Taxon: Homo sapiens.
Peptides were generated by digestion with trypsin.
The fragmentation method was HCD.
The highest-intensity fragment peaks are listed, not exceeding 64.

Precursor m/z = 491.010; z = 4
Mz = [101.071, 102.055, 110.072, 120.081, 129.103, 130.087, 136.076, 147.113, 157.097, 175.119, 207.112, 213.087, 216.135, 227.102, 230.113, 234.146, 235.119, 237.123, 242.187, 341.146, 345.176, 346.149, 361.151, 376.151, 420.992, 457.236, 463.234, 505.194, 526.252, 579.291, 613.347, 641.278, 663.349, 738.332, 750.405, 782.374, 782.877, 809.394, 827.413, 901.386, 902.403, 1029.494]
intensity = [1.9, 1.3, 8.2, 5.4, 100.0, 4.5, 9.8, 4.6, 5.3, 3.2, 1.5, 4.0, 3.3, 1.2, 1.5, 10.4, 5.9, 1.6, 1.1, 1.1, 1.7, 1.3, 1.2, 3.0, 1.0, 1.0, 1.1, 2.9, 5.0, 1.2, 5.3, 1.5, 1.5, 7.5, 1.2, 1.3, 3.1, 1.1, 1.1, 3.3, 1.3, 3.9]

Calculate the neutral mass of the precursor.
That works out to 1960.011 Da: (m/z − 1.00728) × 4.

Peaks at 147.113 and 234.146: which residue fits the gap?
The gap comes to 87.033. The residue that fits is serine (S), residue mass 87.032.

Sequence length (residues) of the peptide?
17 residues.

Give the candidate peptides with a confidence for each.
#1 LKGVGDSFKKYPDYESK	high

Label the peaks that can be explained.
y1-H2O = 129.103 | y2 = 234.146 | immonium Y = 136.076 | y6 = 738.332 | immonium F = 120.081 | y4 = 526.252 | y1 = 147.113 | y1-NH3 = 130.087 | y8 = 1029.494 | y2-H2O = 216.135 | int YPD = 376.151 | int PDYE = 505.194 | y3-H2O = 345.176 | y5 = 641.278 | y13²⁺ = 782.374 | immonium E = 102.055 | y9²⁺ = 579.291 | b2 = 242.187

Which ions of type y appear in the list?
y1, y2, y4, y5, y6, y8, y9 and y13.

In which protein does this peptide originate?
Hypoxia up-regulated protein 1 (HYOU1, Q9Y4L1), residues 521 to 537.

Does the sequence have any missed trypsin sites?
The missed-cleavage count is 3, with no cut after K2, K9 and K10.

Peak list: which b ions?
b2.